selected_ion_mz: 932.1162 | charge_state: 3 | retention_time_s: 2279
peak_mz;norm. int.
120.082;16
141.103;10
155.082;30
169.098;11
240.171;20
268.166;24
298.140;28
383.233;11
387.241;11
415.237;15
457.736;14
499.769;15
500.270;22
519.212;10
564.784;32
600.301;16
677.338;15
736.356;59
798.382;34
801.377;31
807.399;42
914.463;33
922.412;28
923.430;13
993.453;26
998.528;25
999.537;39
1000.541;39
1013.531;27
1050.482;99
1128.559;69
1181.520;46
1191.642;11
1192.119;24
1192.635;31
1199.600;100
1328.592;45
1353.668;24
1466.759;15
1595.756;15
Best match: AERDLSELVDAPGIFMGADAPYEEAK - very strong
PTMs: none | Formula: C122H188N30O43S | Mass error: +3.6 ppm | Share of listed intensity explained: 75% | Bond coverage: 13 of 25 | Protein's organism: Acididesulfobacillus acetoxydans
Peaks accounted for: F immonium (120.082), int AP-CO (141.103), int PG (155.082), int AP (169.098), int PGI (268.166), int PGIF (415.237), b_8 2+ (457.736), int PYEE (519.212), b_10 2+ (564.784), b_11 2+ (600.301), b_13 2+ (677.338), y_6 (736.356), y_15 2+ (798.382), b_7 (801.377), y_7 (807.399), b_8 (914.463), y_8 (922.412), y_9 (993.453), b_9 (1013.531), y_10 (1050.482), b_10 (1128.559), y_11 (1181.520), b_11 (1199.600), y_12 (1328.592), b_13 (1353.668), b_14 (1466.759), y_15 (1595.756)

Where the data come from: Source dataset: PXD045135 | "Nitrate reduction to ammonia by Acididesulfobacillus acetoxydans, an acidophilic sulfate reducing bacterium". Sample species: Acididesulfobacillus acetoxydans. Sample details: strain: DSM 29876; material: cells; medium: anoxic basal medium with glycerol and yeast extract; time: mid-exponential phase; treatment: nitrate as electron acceptor (20 mM nitrate). Enzyme used for proteolysis: trypsin. Peptides were fragmented with HCD and the spectra were recorded on Orbitrap Exploris 480.